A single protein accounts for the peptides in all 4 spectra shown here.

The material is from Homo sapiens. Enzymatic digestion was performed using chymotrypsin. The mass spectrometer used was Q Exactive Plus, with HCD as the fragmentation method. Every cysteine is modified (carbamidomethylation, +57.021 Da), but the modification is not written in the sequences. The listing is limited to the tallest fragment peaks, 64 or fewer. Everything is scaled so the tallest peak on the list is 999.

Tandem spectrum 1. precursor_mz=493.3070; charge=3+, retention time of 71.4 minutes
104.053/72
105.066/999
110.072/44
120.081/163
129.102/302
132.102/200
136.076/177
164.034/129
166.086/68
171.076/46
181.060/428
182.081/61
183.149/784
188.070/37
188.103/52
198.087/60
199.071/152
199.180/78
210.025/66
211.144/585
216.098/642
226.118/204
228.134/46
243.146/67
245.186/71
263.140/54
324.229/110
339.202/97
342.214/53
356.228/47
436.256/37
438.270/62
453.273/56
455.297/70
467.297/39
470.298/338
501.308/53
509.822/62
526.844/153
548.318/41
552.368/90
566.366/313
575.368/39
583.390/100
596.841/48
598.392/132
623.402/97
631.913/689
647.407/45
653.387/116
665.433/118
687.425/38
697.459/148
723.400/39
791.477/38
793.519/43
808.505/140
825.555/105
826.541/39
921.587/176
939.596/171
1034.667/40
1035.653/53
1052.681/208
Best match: SQPIINKVKPQLL, very strong, 99%
What each peak is: y11++ 631.913 | b2 216.098 | y4 470.298 | internal-PIINK 566.366 | y9 1052.681 | y1 132.102 | y8 939.596 | y9++ 526.844 | b2-NH3 199.071 | y6 697.459 | y5 598.392 | internal-PIINKV 665.433 | internal-PII 324.229 | y7 825.555 | y10++ 583.390 | internal-QPI 339.202 | y11-NH3++ 623.402 | y2 245.186 | internal-INKV 455.297 | internal-PIIN 438.270 | b2-H2O 198.087 | y4-NH3 453.273 | y9-NH3 1035.653 | internal-NKV 342.214 | a2 188.103 | internal-INK 356.228 | internal-KPQL 467.297 | y12-NH3++ 687.425

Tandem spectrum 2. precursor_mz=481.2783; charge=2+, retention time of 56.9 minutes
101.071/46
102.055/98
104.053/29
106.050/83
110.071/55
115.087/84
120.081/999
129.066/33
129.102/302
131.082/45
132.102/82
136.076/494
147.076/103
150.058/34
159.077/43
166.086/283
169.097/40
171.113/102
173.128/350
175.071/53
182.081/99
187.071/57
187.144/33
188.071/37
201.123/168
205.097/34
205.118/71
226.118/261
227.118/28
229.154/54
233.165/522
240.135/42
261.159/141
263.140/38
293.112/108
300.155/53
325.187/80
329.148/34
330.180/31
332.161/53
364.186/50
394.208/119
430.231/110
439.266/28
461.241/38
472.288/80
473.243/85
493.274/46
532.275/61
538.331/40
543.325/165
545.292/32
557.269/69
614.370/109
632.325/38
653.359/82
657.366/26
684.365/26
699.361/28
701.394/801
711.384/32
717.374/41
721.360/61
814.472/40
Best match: FLSAASRPL, very strong, 99%
What each peak is: imm(F) 120.081 | y7 701.394 | a2 233.165 | internal-LS-CO 173.128 | internal-LS 201.123 | y5 543.325 | b2 261.159 | y1 132.102 | y4 472.288 | y2 229.154 | internal-SA-CO 131.082 | internal-SA 159.077 | y8 814.472 | b3-H2O 330.180 | y7-NH3 684.365

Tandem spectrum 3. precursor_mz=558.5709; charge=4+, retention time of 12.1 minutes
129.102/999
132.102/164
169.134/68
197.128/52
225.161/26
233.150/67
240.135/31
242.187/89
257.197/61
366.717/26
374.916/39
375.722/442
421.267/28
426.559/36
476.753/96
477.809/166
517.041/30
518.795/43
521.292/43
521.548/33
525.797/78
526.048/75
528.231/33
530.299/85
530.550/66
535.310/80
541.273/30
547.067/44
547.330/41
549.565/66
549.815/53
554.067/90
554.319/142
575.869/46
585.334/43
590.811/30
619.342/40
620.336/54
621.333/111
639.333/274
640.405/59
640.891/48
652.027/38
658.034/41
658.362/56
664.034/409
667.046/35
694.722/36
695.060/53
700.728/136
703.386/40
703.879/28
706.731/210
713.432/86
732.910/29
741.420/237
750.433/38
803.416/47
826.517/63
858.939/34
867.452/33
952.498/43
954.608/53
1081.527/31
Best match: LKKKQAEKPVESDSKKSSTL, very strong, 99%
What each peak is: y7++ 375.722 | y18+++ 664.034 | y12++ 639.333 | b13++ 741.420 | y19+++ 706.731 | b8++ 477.809 | y1 132.102 | prec-NH3++++ 554.319 | b19+++ 700.728 | y17+++ 621.333 | y9++ 476.753 | prec-H2O++++ 554.067 | b2 242.187 | y19++++ 530.299 | y5 535.310 | internal-PV-CO 169.134 | y2 233.150 | y19++++ iso1 530.550 | b7 826.517 | internal-KK 257.197 | b8 954.608 | internal-PV 197.128 | y15++ 803.416 | b10++ 575.869 | y9 952.498 | y13++ 703.386 | y7 750.433 | y12+++ 426.559 | b18+++ 667.046 | y16-NH3++ 858.939 | internal-PVESD 528.231 | y16++ 867.452 | y11++ 590.811 | y10++ 541.273 | b13-NH3++ 732.910 | b2-NH3 225.161 | y7-H2O++ 366.717

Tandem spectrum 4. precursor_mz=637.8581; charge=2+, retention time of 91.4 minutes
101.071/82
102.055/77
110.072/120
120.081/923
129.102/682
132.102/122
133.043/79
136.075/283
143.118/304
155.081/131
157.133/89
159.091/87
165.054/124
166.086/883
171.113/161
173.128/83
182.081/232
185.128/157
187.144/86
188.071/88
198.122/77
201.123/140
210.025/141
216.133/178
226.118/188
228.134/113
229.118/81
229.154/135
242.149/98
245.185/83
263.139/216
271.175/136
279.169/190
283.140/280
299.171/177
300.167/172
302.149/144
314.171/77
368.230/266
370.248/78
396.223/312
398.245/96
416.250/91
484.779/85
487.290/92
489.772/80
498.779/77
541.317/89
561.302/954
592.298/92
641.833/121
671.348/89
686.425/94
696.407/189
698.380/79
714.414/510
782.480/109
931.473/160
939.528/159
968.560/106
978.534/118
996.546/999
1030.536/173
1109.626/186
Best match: SKTVAGGLPGAGLF, very strong, 99%
What each peak is: b12 996.546 | y6 561.302 | imm(F) 120.081 | y1 166.086 | b8 714.414 | internal-PGAGL 396.223 | internal-VA-CO 143.118 | internal-PGAG 283.140 | y2 279.169 | b8-H2O 696.407 | internal-PGA 226.118 | b13 1109.626 | b2 216.133 | b3-H2O 299.171 | internal-VA 171.113 | b11 939.528 | internal-TV 201.123 | internal-PG 155.081 | b12-H2O 978.534 | internal-VAG 228.134 | internal-AGL 242.149 | b4-H2O 398.245 | b5 487.290 | b4 416.250 | internal-TV-CO 173.128 | b12-H2O++ 489.772 | b2-H2O 198.122 | b12++ 498.779

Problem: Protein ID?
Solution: Ryanodine receptor 2 (RYR2, Q92736).